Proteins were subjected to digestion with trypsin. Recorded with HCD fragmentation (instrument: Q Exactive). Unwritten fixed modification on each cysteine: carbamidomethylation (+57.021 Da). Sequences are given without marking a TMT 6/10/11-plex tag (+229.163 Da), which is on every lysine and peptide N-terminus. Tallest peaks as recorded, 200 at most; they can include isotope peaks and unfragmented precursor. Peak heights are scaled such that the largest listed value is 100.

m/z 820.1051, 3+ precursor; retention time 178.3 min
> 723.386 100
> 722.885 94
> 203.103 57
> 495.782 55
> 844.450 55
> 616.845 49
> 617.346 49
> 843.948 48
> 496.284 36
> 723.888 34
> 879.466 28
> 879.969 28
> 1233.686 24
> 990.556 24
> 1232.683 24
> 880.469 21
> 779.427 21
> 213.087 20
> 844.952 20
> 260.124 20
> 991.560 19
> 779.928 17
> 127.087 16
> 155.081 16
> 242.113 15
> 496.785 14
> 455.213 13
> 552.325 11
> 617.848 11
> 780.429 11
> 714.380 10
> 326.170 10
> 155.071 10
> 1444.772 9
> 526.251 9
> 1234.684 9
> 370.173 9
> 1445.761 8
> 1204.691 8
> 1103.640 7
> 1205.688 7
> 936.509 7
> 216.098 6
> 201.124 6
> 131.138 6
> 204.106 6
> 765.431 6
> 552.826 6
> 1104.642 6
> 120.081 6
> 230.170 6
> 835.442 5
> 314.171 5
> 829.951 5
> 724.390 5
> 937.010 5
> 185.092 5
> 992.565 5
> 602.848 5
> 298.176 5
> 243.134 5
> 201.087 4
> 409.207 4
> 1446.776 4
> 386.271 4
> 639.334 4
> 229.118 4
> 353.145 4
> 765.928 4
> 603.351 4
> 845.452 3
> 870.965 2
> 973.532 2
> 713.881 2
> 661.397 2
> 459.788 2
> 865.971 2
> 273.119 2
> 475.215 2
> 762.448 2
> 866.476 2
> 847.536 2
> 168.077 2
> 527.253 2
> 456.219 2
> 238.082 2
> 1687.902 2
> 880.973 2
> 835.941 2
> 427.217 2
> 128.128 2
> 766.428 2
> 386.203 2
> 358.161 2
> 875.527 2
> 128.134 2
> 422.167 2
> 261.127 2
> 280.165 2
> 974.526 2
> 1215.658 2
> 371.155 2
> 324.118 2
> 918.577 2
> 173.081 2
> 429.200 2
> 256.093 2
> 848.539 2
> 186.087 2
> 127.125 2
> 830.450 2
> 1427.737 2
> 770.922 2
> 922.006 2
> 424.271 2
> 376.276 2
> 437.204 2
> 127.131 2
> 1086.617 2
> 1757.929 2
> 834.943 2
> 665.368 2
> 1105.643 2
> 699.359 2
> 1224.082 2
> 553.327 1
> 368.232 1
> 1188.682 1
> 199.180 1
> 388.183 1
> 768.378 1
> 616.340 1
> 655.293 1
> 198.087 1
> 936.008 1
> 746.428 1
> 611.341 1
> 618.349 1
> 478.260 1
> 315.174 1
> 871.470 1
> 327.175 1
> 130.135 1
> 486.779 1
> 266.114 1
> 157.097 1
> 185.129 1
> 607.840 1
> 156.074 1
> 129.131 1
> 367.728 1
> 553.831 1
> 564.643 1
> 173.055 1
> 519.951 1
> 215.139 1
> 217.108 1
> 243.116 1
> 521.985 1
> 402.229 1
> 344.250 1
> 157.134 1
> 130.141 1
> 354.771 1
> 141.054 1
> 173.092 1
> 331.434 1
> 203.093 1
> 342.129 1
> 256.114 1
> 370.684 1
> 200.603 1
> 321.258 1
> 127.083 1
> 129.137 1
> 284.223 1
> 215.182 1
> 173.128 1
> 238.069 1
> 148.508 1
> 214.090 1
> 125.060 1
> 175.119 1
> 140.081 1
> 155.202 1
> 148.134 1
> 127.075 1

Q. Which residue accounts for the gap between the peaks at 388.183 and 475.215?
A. Peak-to-peak difference 87.032; matches serine (S), residue mass 87.032.

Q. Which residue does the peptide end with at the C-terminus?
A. Serine [S].

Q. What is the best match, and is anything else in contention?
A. RFQTIDIEPDIEALLSQGPS - 99%

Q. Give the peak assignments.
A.
y2: 203.103
y3: 260.124
y4: 388.183
y5: 475.215
b1: 386.271
b3: 661.397
b4: 762.448
b5: 875.527
b6: 990.556
b6^2: 495.782
b7: 1103.640
b7^2: 552.325
b8: 1232.683
b8^2: 616.845
b9^2: 665.368
b10: 1444.772
b10^2: 722.885
b11^2: 779.427
b12^2: 843.948
b13: 1757.929
b13^2: 879.466
b14^2: 936.008
y2-18: 185.092
y3-18: 242.113
y4-18: 370.173
y4-17: 371.155
b6-17: 973.532
b6-18^2: 486.779
b7-17: 1086.617
b8-17: 1215.658
b8-18^2: 607.840
b10-17: 1427.737
b10-18^2: 713.881
b12-18^2: 834.943
b12-17^2: 835.442
a5: 847.536
a8: 1204.691
int. GP-28: 127.087
int. GP: 155.081
int. AL-28: 157.134
int. EA-28: 173.092
int. LS-28: 173.128
int. AL: 185.129
int. QG: 186.087
int. SQ-18: 198.087
int. EA: 201.087
int. LS: 201.124
int. PD: 213.087
int. TI: 215.139
int. SQ: 216.098
int. ID: 229.118
int. IE: 243.134
int. SQG: 273.119
int. IEA: 314.171
int. EPD-18: 324.118
int. PDI: 326.170
int. EPD: 342.129
int. DIE: 358.161
int. LSQG: 386.203
int. DIEA: 429.200
int. DIEP: 455.213
int. PDIEA: 526.251
int. PDIEAL: 639.334
immonium F: 120.081
tag ion: 230.170
tag reporter: 127.125
tag reporter: 127.131
tag reporter: 128.128
tag reporter: 128.134
tag reporter: 129.131
tag reporter: 129.137
tag reporter: 130.135
tag reporter: 130.141
tag reporter: 131.138
y2 13C: 204.106
int. PD 13C: 214.090
y3-18 13C: 243.116
y3 13C: 261.127
int. IEA 13C: 315.174
int. PDI 13C: 327.175
int. DIEP 13C: 456.219
b6^2 13C: 496.284
b6^2 13C2: 496.785
int. PDIEA 13C: 527.253
b7^2 13C: 552.826
b7^2 13C2: 553.327
b7^2 13C3: 553.831
b8^2 13C: 617.346
b8^2 13C2: 617.848
b8^2 13C3: 618.349
b10^2 13C: 723.386
b10^2 13C2: 723.888
b10^2 13C3: 724.390
b11^2 13C: 779.928
b11^2 13C2: 780.429
b12-17^2 13C: 835.941
b12^2 13C: 844.450
b12^2 13C2: 844.952
b12^2 13C3: 845.452
a5 13C: 848.539
b13^2 13C: 879.969
b13^2 13C2: 880.469
b13^2 13C3: 880.973
b6-17 13C: 974.526
b6 13C: 991.560
b6 13C2: 992.565
b7 13C: 1104.642
b7 13C2: 1105.643
a8 13C: 1205.688
b8 13C: 1233.686
b8 13C2: 1234.684

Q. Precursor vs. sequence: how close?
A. Expected m/z 820.1057; deviation -0.8 ppm.

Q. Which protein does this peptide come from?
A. Glutathione peroxidase 1 (GPX1, P07203), residues 182 to 201.